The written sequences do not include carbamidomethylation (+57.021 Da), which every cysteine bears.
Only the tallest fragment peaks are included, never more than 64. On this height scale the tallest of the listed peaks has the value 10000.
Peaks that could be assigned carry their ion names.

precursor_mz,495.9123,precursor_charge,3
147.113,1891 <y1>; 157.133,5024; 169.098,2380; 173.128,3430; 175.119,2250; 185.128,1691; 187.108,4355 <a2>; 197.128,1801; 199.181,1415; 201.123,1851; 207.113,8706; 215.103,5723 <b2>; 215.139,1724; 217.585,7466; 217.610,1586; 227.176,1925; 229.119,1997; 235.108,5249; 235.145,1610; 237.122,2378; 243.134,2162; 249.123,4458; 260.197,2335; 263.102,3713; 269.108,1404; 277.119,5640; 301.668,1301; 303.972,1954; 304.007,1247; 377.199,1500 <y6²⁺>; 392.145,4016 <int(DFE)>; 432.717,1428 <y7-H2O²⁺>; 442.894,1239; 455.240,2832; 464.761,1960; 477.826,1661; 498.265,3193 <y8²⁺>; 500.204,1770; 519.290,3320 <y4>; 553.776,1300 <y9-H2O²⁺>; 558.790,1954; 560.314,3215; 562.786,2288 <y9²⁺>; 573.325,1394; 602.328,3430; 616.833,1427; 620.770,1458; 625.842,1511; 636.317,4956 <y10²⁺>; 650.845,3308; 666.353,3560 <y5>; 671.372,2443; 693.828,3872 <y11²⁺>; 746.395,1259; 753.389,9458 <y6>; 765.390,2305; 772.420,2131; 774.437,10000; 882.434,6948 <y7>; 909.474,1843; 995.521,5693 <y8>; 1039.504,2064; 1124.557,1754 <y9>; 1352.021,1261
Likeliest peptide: VDFELESFSERK
Posterior probability: 0.99
Other contenders: none found
PTMs: none
Formula: C66H100N16O23
From protein: Carboxypeptidase E (CPE, P04836)
Taxon: Bos taurus
Observed mass: 1484.715 Da

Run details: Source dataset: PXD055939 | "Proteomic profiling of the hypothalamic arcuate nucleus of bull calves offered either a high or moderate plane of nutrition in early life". This sample is of Bos taurus origin. The sample was digested using trypsin. Note that the data were acquired on Q Exactive HF with HCD fragmentation.